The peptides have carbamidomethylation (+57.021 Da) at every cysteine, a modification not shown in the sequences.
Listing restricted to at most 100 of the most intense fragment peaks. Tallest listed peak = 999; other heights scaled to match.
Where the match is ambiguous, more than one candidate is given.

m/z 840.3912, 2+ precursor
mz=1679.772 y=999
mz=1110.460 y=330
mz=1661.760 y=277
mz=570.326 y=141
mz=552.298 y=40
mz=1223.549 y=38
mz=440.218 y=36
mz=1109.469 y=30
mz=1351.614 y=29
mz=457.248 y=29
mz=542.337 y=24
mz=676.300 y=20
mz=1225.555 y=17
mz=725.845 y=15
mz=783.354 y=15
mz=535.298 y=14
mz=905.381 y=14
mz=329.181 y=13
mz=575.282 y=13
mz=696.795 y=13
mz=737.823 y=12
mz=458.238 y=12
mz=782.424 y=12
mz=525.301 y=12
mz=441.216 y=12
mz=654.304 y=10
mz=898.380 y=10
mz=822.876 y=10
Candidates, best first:
1) QTVQIPDN(deam)EGGYTEK - very high, 99%
Modified residues: deamidation on N8 | Elemental formula: C71H110N18O29 | Share of listed intensity explained: 77% | Cleavages seen: 7 of 14 | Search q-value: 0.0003 | Observed mass: 1678.768 Da | Residues the ladder does not order: Q1-T2, P6-D7, G10-K15
Fragment annotation: 654.304 [y6] | 783.354 [y7] | 898.380 [y8] | 1110.460 [y10] | 1223.549 [y11] | 1351.614 [y12] | 676.300 [y12²⁺] | 725.845 [y13²⁺] | 329.181 [b3] | 457.248 [b4] | 570.326 [b5] | 440.218 [b4-NH3] | 1679.772 [p]

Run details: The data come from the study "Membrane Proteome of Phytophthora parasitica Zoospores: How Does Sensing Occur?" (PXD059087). Source organism: Phytophthora nicotianae. Conditions of this sample: material: zoospore cell body membrane fraction; time: zoospore stage; medium: V8 liquid medium, then 2% water agar for 7 days, zoospores released in water; extract: membrane-enriched (Mem-PER), SDS-PAGE gel band in-gel tryptic digest. Cleaved with trypsin. Data were collected on timsTOF Pro.